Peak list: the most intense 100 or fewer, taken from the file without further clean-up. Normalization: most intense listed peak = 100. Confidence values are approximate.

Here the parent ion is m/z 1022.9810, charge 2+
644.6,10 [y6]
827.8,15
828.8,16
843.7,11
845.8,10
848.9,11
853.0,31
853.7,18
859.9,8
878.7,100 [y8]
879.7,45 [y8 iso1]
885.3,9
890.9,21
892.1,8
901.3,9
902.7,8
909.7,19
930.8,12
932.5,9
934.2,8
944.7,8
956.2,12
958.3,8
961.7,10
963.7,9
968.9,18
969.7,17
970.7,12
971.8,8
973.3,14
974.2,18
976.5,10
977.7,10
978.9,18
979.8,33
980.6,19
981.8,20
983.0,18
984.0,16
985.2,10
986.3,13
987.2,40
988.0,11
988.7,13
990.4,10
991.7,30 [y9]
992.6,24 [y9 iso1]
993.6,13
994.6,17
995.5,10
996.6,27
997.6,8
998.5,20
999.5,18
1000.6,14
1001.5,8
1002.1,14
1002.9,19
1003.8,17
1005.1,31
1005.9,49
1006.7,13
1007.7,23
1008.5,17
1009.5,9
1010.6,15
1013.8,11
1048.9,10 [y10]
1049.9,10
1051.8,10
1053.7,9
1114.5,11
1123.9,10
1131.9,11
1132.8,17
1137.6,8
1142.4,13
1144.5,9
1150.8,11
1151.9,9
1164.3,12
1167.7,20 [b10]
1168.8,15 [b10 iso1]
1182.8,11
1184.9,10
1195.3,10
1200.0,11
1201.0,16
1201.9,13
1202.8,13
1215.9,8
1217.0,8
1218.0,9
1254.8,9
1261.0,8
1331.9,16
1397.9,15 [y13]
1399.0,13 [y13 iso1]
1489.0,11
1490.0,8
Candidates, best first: {"NAFEWGYEGIPHSPDAVR": "90%"}
Formula: C93H129N25O28
Monoisotopic mass: 2043.9439 Da
Matched intensity: 18%
Measured neutral mass: 2043.947 Da

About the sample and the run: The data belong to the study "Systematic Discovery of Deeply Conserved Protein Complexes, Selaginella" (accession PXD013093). Source species: Selaginella moellendorffii. The sample: run type: fraction series; material: green tissue; extract: native protein extract, size exclusion chromatography; fraction: SEC fraction 26. The proteins were cleaved with trypsin. The peptides were measured on Orbitrap Fusion Lumos. Fragment tolerance: 0.5 m/z.